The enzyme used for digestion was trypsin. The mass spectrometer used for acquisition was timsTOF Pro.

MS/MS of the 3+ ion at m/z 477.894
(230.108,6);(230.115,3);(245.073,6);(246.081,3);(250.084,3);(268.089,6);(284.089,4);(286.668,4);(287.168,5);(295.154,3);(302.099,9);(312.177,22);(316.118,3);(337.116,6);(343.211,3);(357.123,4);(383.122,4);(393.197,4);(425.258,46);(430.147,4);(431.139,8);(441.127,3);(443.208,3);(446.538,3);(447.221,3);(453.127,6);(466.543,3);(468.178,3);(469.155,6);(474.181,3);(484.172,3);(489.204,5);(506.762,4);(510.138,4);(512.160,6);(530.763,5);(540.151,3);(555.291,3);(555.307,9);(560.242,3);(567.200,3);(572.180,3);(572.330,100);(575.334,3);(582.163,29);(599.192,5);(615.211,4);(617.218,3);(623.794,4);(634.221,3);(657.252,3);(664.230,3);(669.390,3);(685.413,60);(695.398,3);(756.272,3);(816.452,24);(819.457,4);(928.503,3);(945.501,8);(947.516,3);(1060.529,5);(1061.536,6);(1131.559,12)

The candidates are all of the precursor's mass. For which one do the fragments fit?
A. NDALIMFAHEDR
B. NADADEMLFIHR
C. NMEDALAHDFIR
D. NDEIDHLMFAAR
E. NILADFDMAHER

B
b and y ions that find a matching peak: 1 for A, 12 for B, 0 for C, 0 for D and 0 for E.

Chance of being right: 0.99
Matched peaks:
  312.177 y2
  425.258 y3
  572.330 y4
  286.668 y4^2+
  685.413 y5
  343.211 y5^2+
  816.452 y6
  945.501 y7
  1060.529 y8
  530.763 y8^2+
  1131.559 y9
  623.794 y10^2+
  295.154 y2-17
  555.307 y4-17
  284.089 b3-17
  599.192 b6-17
  302.099 int. DAD
  431.139 int. DADE
  489.204 int. DEML
  1061.536 y8 iso1